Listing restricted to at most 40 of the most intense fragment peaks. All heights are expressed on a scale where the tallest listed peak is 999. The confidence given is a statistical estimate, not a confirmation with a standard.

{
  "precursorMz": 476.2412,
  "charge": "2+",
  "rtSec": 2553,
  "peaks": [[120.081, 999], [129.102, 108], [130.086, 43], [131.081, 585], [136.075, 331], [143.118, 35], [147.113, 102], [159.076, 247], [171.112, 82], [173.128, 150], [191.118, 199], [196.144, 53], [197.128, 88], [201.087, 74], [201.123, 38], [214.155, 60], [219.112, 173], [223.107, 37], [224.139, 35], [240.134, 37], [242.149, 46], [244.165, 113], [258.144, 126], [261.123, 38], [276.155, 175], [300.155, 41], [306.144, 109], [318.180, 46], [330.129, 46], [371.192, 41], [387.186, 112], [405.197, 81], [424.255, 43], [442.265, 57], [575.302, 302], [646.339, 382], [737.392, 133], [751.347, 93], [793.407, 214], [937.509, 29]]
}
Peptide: SAFAVAEEK
Probability correct: 0.99
Modifications: none
Molecular formula: C42H66N10O15
Error: -3.2 ppm
Intensity explained: 77%
Bonds covered: 6 of 8
Neutral mass: 950.468 Da
Fragment assignments: 120.081: F immonium; 129.102: y1-H2O; 130.086: y1-NH3; 131.081: a2; 143.118: internal-AV-CO; 147.113: y1; 159.076: b2; 171.112: internal-AV; 191.118: internal-AF-CO; 201.087: internal-AE; 219.112: internal-AF; 242.149: internal-AVA; 258.144: y2-H2O; 276.155: y2; 300.155: internal-VAE; 306.144: b3; 318.180: internal-FAV; 330.129: internal-AEE; 371.192: internal-AVAE; 387.186: y3-H2O; 405.197: y3; 575.302: y5; 646.339: y6; 793.407: y7

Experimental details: Sample source (organism): Marchantia polymorpha. Digestion enzyme: trypsin. Instrument = Orbitrap Exploris 480; fragmentation = HCD.